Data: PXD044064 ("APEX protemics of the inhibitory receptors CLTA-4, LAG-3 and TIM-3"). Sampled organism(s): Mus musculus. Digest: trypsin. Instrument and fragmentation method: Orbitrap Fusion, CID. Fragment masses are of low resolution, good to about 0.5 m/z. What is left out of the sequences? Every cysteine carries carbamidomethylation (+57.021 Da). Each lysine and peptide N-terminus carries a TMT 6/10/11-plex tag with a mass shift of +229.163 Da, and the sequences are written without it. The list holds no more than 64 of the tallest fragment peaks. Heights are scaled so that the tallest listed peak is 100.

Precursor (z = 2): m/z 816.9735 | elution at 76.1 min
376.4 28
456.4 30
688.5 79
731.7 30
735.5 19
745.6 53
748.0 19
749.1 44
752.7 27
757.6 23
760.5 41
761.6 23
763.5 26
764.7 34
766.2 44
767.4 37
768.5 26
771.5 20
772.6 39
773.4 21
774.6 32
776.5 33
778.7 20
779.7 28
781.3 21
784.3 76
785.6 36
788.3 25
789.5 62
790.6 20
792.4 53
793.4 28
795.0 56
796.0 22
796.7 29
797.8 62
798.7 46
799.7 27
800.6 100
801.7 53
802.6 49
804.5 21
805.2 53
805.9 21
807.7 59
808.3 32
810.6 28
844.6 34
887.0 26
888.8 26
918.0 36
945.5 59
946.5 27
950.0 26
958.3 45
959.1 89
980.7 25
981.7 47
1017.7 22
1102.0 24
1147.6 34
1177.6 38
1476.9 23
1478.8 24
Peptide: LLCEVTPASGK
ID confidence: 98%
Mods: only the fixed ones | Chemical formula: C66[13C]8H127N15[15N]2O21S | Explained intensity: 22% | Backbone bonds with an ion: 6 of 10 | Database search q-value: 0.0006 | Taxon: Mus musculus | Precursor neutral mass: 1631.932 Da | Residues the ladder does not order: L1-L2, P7-G10
Identified fragments:
376.4 y1
456.4 b2
688.5 y5
745.6 b4
771.5 y6-H2O
789.5 y6
790.6 y6 iso1
807.7 precursor-H2O++
844.6 b5
945.5 b6
946.5 b6 iso1
1017.7 y8
1177.6 y9